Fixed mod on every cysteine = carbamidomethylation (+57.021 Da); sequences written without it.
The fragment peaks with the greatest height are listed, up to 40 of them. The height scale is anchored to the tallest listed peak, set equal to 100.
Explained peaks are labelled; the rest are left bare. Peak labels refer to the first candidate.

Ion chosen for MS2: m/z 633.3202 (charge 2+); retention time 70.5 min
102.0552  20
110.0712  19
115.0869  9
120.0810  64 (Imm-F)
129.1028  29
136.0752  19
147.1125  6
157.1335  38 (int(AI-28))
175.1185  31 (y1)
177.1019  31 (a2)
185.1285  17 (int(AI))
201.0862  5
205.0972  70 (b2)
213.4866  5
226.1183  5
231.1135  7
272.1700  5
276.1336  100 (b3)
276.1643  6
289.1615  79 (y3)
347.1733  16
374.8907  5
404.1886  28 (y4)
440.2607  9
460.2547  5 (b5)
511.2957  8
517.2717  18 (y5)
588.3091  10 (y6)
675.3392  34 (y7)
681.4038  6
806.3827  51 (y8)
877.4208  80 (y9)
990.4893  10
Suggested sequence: GFAIAMSALN[+0.9840]GGR (0.99)
Modified residues: deamidation on N10; Error: +1.9 ppm; Intensity explained: 77%; Measured neutral mass: 1264.626 Da

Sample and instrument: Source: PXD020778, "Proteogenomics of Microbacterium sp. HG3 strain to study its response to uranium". The biological material was derived from Microbacterium sp. The sample: strain: HG3. The enzyme used for digestion was trypsin. Measurements were performed with Q Exactive HF as the instrument.